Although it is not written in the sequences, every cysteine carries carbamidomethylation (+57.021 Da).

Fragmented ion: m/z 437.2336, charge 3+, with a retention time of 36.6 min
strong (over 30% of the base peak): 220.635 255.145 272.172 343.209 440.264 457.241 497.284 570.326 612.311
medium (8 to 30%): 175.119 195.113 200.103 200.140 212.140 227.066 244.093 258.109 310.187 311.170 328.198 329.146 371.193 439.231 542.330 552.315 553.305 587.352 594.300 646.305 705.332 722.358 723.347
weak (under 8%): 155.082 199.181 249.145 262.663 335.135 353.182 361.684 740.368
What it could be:
  KAQELQDGPAPR - 99%
Modifications: none
Chemical formula: C55H92N18O19
Calculated mass: 1308.6786 Da
Error: +0.3 ppm
Explained intensity: 88%
Cleavages seen: 10 of 11
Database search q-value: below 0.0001
Source protein: Small ribosomal subunit protein uS3 (rpsC, Q5LW56)
Protein positions: 218-229
Species: Ruegeria pomeroyi
Order not shown by the fragments: K1-A2
Fragment ions:
155.082  int(GP)
175.119  y1
200.103  int(AQ)
200.140  b2
220.635  y4^2
244.093  int(QD)
249.145  y5^2
255.145  y2-NH3
258.109  int(QE)
272.172  y2
310.187  b3-H2O
311.170  b3-NH3
328.198  b3
329.146  int(AQE)
343.209  y3
353.182  int(QEL-H2O)
361.684  y7-H2O^2
371.193  int(QEL)
439.231  b4-H2O
440.264  y4
457.241  b4
497.284  y5
542.330  a5
552.315  b5-H2O
570.326  b5
594.300  y6-H2O
612.311  y6
722.358  y7-H2O
723.347  y7-NH3
740.368  y7

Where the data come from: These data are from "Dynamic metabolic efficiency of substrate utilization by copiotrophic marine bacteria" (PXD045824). Species listed for the study: Alteromonas macleodii and Ruegeria pomeroyi DSS-3. Recorded for this sample: strain: DSS-3; material: cells; medium: acetate. The digesting enzyme was trypsin. Spectra were acquired on Orbitrap Fusion.